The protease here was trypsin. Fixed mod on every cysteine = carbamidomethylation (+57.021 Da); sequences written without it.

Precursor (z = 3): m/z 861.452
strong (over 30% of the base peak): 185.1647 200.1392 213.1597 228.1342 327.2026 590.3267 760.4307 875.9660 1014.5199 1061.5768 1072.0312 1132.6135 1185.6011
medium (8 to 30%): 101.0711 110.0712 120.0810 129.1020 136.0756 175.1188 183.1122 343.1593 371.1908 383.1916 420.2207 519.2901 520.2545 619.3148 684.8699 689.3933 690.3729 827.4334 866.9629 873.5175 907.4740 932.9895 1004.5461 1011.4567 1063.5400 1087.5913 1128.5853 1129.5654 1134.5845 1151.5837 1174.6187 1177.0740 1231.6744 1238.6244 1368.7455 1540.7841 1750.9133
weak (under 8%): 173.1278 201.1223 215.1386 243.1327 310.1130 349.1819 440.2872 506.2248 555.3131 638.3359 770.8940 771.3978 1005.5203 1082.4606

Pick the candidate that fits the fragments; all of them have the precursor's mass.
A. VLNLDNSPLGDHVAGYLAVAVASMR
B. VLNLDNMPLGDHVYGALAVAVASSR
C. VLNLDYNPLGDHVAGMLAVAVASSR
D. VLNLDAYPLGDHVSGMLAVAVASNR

C (VLNLDYNPLGDHVAGMLAVAVASSR). b and y ions with a match: 9 for A, 16 for B, 28 for C and 9 for D.

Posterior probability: 99%
Fragment annotation:
  110.0712 immonium H
  136.0756 immonium Y
  175.1188 y1
  185.1647 a2
  200.1392 internal LN-CO
  213.1597 b2
  228.1342 internal LN
  310.1130 internal GDH
  327.2026 b3
  343.1593 internal NLD
  349.1819 y3
  383.1916 internal PLGD
  420.2207 y4
  440.2872 b4
  506.2248 internal NLDY
  519.2901 y5
  520.2545 internal PLGDH
  555.3131 b5
  590.3267 y6
  619.3148 internal PLGDHV
  684.8699 y14^2+
  689.3933 y7
  760.4307 y8
  770.8940 y16^2+
  771.3978 y16^2+ M+1
  827.4334 y17^2+
  866.9629 y18-H2O^2+
  873.5175 y9
  875.9660 y18^2+
  932.9895 y19^2+
  1004.5461 y10
  1005.5203 y20-H2O^2+
  1014.5199 y20^2+
  1061.5768 y11
  1072.0312 y21^2+
  1128.5853 y22^2+
  1132.6135 y12
  1177.0740 y23-NH3^2+
  1185.6011 y23^2+
  1231.6744 y13
  1368.7455 y14
  1540.7841 y16
  1750.9133 y18